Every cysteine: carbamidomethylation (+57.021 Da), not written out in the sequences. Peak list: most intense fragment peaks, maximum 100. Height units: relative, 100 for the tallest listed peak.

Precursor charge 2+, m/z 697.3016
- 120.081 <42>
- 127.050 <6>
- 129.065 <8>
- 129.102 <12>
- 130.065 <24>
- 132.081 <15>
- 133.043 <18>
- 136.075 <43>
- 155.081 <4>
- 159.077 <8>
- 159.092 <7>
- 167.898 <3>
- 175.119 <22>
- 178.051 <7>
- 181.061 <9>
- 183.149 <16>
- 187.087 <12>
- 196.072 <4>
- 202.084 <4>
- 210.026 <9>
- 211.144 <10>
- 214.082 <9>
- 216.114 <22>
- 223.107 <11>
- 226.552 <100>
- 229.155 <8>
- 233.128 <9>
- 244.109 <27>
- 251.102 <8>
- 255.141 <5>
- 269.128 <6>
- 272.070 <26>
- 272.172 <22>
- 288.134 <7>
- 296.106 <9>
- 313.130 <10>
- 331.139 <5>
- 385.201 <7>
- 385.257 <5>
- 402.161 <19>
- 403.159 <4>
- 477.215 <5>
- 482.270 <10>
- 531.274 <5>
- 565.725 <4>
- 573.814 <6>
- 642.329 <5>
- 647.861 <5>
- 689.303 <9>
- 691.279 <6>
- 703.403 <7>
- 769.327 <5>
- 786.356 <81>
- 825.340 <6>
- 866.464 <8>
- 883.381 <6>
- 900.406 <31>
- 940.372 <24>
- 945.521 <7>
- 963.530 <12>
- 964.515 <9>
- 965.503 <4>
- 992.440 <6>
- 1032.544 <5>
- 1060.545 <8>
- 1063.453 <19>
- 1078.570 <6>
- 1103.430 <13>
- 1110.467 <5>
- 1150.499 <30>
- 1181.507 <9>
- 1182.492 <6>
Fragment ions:
402.161: y4
689.303: y6
786.356: y7
900.406: y8
1063.453: y9
1150.499: y10
244.109: b2
331.139: b3
992.440: b8
769.327: y7-17
883.381: y8-17
313.130: b3-18
216.114: a2
385.201: internal-PMR
136.075: imm Y
159.092: imm W
Proposed sequence: GWSYNPMRPGND, 99%
Mods: none; Formula: C60H84N18O19S; Theoretical neutral mass: 1392.5881 Da; Intensity explained: 34%; Bonds covered: 6 of 11; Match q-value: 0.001

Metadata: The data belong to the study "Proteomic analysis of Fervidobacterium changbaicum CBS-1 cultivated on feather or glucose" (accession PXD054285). The sample originates from Fervidobacterium changbaicum. Proteins were digested with trypsin. For these measurements the instrument was Orbitrap Exploris 480.